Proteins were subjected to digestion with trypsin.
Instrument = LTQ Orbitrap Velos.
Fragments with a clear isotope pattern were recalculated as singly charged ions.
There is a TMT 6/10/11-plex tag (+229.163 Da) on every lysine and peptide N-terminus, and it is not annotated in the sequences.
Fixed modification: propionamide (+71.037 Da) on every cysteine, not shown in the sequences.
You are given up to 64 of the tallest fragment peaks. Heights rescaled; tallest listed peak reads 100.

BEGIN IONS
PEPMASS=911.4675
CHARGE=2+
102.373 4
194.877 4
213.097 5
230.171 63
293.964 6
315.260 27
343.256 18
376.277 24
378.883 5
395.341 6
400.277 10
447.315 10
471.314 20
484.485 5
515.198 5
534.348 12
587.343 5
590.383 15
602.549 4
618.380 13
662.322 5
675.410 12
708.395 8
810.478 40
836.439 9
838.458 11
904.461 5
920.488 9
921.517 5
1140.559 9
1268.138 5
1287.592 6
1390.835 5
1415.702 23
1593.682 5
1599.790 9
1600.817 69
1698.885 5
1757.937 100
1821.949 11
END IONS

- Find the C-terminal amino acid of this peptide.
  That is lysine (K).

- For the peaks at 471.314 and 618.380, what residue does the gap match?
  A residue mass of 147.068, that of phenylalanine (F), matches the observed gap of 147.066.

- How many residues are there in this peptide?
  Length: 12 residues.

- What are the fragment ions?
    230.171 whole tag
  315.260 a1
  343.256 b1
  376.277 y1
  400.277 b2
  447.315 y2
  471.314 b3
  515.198 internal-FGYM(ox)
  534.348 y3
  618.380 b4
  675.410 b5
  708.395 y4
  1140.559 y8-CH4SO

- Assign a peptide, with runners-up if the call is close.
  IGAFGYM(ox)ECSAK (prob. 0.99)

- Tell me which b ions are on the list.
  b1, b2, b3, b4 and b5.